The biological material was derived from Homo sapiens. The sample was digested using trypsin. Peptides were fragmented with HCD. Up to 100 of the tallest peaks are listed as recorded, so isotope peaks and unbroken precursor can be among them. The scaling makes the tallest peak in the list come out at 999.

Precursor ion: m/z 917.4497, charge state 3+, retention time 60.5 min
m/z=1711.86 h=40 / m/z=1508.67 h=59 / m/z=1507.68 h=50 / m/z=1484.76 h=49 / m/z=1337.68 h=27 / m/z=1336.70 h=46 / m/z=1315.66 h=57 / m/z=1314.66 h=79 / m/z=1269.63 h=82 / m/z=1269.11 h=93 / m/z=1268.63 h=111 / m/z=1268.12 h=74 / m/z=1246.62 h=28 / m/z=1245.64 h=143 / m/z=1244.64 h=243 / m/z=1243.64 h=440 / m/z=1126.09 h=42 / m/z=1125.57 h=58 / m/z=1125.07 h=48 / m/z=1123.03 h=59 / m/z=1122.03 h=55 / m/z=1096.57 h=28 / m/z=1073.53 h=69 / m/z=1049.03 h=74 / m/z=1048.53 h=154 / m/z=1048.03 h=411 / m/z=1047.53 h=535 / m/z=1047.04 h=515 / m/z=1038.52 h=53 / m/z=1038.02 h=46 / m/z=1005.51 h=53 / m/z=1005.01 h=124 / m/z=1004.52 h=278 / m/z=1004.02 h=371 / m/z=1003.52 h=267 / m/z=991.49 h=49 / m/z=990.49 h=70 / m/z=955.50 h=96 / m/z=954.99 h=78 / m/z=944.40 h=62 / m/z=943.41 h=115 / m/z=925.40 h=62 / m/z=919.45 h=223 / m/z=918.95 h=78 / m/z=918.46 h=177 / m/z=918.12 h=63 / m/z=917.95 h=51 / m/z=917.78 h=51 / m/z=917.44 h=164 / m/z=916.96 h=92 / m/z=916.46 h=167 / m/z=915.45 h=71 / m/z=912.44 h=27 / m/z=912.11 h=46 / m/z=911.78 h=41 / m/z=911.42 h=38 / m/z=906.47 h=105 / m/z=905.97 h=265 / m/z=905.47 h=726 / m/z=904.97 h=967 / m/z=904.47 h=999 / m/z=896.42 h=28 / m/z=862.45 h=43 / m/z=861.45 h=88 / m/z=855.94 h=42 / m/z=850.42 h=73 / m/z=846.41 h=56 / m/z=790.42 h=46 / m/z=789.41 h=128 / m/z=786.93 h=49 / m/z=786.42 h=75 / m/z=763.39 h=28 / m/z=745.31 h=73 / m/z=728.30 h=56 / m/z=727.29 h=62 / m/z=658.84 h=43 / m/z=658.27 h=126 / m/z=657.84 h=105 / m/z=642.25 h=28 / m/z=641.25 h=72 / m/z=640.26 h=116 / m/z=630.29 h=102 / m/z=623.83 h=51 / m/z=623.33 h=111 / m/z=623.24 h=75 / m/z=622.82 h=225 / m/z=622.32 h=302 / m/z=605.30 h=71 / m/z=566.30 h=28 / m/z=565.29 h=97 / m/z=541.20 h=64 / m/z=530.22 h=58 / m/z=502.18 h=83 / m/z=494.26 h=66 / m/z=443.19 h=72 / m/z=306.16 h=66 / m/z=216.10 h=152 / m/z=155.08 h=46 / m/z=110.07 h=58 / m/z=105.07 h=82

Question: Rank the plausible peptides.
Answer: SQGGGDGVSPTPPEGLAPGVEAGKGLEMR (prob. 99%)

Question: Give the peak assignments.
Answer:
mz,ion
155.08,int(PG)
216.10,b2
306.16,y2
494.26,int(PPEGL)
502.18,b6
541.20,b7-H2O
565.29,y11-NH3²⁺
605.30,y5
622.32,y12²⁺
622.82,y12²⁺ iso1
623.33,y12²⁺ iso2
640.26,b8-H2O
657.84,y13²⁺
658.27,b8
727.29,b9-H2O
728.30,b9-H2O iso1
745.31,b9
855.94,y17²⁺
861.45,y8
904.47,y18²⁺
904.97,y18²⁺ iso1
905.47,y18²⁺ iso2
905.97,y18²⁺ iso3
911.78,p-NH3³⁺
912.11,p-NH3³⁺ iso1
917.44,p³⁺
917.78,p³⁺ iso1
918.12,p³⁺ iso2
925.40,b11-H2O
943.41,b11
944.40,b11 iso1
954.99,y19²⁺
990.49,y9
991.49,y9 iso1
1003.52,y20²⁺
1004.02,y20²⁺ iso1
1004.52,y20²⁺ iso2
1005.01,y20²⁺ iso3
1038.02,y21-H2O²⁺
1038.52,y21-H2O²⁺ iso1
1047.04,y21²⁺
1047.53,y21²⁺ iso1
1048.03,y21²⁺ iso2
1048.53,y21²⁺ iso3
1073.53,b24²⁺
1096.57,y22²⁺
1125.07,y23²⁺
1125.57,y23²⁺ iso1
1243.64,y12
1244.64,y12 iso1
1245.64,y12 iso2
1268.12,y27²⁺
1268.63,y27²⁺ iso1
1314.66,y13
1315.66,y13 iso1
1484.76,y15
1507.68,b17